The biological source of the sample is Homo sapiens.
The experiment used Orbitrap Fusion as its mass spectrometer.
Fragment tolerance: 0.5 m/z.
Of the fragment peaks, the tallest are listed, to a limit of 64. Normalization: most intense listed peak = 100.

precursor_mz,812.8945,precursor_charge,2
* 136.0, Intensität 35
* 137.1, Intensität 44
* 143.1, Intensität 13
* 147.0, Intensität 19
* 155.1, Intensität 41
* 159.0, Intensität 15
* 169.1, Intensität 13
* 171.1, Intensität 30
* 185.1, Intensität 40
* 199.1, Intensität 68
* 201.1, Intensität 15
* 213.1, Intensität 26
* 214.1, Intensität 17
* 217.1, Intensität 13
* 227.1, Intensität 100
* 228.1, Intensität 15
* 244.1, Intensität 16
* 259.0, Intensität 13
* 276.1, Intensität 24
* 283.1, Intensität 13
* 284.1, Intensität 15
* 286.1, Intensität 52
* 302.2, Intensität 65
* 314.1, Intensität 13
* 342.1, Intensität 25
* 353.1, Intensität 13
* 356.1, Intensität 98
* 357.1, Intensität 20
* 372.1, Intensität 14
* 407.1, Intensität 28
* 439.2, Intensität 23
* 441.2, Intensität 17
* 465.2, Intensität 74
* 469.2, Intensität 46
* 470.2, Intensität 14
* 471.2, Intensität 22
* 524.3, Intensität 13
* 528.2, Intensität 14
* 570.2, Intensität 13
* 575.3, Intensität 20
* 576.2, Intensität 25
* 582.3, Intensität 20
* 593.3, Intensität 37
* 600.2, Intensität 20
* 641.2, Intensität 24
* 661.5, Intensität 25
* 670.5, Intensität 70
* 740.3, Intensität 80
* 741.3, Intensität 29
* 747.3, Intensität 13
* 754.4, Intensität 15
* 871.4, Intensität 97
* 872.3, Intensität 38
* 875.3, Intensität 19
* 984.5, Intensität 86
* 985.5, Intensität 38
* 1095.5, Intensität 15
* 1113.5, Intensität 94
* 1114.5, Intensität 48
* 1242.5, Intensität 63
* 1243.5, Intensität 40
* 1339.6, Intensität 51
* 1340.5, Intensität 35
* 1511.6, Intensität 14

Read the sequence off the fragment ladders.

The neutral mass is 1623.774 Da for the 2+ precursor at m/z 812.8945.

Series: y; read from: C-terminus; start: water plus a proton (19.018):
y? 155.1: +136.1 = a stretch that the mass alone does not identify
y? 302.2: +147.1 = F
y? 465.2: +163.0 = Y
y? 593.3: +128.1 = K/Q
y? 740.3: +147.0 = F
y? 871.4: +131.1 = M
y? 984.5: +113.1 = L/I
y? 1113.5: +129.0 = E
y? 1242.5: +129.0 = E
y? 1339.6: +97.1 = P
y? 1511.6: +172.0 = a gap, perhaps A + T, or D + G
Beyond the last y ion, up to the whole peptide (MH+): 113.2 = L/I

b ladder as read from the N-terminus, with a proton (1.007) as the base:
b2 171.1: +170.1 = a gap, perhaps A + V, or G + L/I
b3 286.1: +115.0 = D
b? 641.2: +355.1 = a stretch that the mass alone does not identify
b? 754.4: +113.2 = L/I

From b 171.1, y 1511.6 and the neutral mass: 56.9 = G

These steps get as far as LGDPEELMF(K/Q)YF(136.1 Da), leaving the gaps open. L = Leu or Ile.

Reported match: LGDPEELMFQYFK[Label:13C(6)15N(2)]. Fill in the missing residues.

The gap of 136.1 is K[Label:13C(6)15N(2)], calculated 136.109.
The whole peptide comes to 1623.773 Da, against 1623.774 measured.

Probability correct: 0.99
Peak labels: 136.0 is imm Y, 137.1 is y1-H2O, 143.1 is a2, 155.1 is y1, 171.1 is b2, 284.1 is y2-H2O, 286.1 is b3, 302.2 is y2, 465.2 is y3, 575.3 is y4-H2O, 576.2 is y4-NH3, 593.3 is y4, 641.2 is b6, 661.5 is y10-H2O^2, 670.5 is y10^2, 740.3 is y5, 741.3 is y5+i, 747.3 is y12-H2O^2, 754.4 is b7, 871.4 is y6, 872.3 is y6+i, 984.5 is y7, 985.5 is y7+i, 1095.5 is y8-H2O, 1113.5 is y8, 1114.5 is y8+i, 1242.5 is y9, 1243.5 is y9+i, 1339.6 is y10, 1340.5 is y10+i, 1511.6 is y12